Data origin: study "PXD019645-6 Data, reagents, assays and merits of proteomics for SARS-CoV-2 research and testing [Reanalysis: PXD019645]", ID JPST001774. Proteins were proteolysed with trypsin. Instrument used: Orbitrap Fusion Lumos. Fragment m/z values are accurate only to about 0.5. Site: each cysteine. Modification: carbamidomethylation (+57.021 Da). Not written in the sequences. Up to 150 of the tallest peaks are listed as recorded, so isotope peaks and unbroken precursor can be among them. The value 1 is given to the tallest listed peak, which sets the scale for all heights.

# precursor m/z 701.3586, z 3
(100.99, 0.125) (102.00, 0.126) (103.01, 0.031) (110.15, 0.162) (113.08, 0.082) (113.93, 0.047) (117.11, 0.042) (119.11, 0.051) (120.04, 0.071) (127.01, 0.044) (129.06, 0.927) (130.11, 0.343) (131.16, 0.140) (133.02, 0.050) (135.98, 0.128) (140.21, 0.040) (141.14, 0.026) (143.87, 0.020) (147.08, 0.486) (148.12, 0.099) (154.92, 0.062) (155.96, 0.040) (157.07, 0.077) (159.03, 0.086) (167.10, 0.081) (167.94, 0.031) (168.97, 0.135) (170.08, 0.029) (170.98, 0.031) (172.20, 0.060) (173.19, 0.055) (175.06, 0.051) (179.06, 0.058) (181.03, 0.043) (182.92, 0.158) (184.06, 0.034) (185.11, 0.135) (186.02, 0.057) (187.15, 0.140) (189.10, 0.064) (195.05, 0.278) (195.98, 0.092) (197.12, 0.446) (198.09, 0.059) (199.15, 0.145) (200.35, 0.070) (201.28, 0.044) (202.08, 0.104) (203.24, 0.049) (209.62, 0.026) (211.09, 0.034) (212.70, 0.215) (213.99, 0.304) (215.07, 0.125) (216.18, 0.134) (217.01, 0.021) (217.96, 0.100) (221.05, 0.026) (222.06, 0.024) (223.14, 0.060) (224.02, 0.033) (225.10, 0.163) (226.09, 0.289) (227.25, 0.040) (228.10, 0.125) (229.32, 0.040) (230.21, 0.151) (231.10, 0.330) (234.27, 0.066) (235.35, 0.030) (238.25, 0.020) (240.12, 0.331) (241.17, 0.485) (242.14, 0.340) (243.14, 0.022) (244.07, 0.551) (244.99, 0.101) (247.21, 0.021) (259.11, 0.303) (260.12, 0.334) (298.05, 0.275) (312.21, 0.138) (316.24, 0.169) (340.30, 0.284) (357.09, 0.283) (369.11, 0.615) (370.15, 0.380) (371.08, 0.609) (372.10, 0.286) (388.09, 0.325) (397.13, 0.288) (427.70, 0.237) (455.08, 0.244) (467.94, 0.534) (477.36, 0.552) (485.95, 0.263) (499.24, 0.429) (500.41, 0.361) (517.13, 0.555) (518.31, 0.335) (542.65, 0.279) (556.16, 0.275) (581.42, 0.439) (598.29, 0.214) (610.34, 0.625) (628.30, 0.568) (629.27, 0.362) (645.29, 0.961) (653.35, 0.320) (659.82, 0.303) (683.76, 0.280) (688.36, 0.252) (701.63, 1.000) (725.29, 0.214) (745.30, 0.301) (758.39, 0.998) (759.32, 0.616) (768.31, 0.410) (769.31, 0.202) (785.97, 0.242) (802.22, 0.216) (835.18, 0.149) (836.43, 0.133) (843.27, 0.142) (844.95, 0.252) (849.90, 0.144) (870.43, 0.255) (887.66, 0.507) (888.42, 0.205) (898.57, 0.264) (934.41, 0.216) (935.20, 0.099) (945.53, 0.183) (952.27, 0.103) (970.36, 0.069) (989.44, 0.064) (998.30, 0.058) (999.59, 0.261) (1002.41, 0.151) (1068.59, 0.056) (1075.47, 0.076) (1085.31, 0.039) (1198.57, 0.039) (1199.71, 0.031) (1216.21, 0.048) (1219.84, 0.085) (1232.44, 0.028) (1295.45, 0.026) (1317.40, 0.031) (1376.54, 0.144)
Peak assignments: 102.00 is a1, 129.06 is y1-H2O, 147.08 is y1, 231.10 is a2, 259.11 is b2, 260.12 is y2, 298.05 is b3-H2O, 316.24 is b3, 388.09 is y3, 397.13 is b4-H2O, 517.13 is y4, 645.29 is y5, 758.39 is y6, 759.32 is y6 isotope, 768.31 is b7-H2O, 870.43 is y7-NH3 or b8-NH3, 887.66 is y7
Match: EEGVKQDTTLNELQEQLK
Est. probability: 99%
Matched intensity: 26%
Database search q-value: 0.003
Precursor neutral mass: 2101.054 Da
Stretches of unproven order: V4-N11